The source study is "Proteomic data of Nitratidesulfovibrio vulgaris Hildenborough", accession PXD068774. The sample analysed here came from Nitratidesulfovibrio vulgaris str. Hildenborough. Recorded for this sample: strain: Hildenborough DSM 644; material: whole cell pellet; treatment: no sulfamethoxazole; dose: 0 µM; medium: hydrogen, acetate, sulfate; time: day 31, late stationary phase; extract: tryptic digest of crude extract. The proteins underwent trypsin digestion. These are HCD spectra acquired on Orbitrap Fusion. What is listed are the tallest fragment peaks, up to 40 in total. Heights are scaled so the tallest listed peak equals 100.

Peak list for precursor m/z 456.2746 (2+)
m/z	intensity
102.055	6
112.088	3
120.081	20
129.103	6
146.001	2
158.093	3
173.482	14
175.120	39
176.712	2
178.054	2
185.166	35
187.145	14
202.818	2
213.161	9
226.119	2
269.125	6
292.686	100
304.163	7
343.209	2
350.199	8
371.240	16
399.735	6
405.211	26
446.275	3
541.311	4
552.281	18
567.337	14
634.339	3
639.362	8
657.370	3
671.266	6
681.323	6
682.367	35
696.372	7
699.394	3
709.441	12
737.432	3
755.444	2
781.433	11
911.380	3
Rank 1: LVDGRPVR [high]
PTMs: none | Molecular formula: C39H70N14O11 | Calculated mass: 910.5348 Da | Error: -0.2 ppm | Matched intensity: 63% | Backbone bonds with an ion: 5 of 7 | Protein: Menaquinone reductase, molybdopterin-binding-like subunit (qrcB, Q72E84) | Protein positions: 70-77 | Taxon: Nitratidesulfovibrio vulgaris
Interpreted peaks:
- y5^2, 292.686
- y1, 175.120
- y6-17, 682.367
- a2, 185.166
- y3, 371.240
- y5-17, 567.337
- a7, 709.441
- y7-17, 781.433
- b2, 213.161
- y6^2, 350.199
- y7^2, 399.735
- b5, 541.311
- y6, 699.394
- b7, 737.432
- y1-17, 158.093
- R-17 immonium, 112.088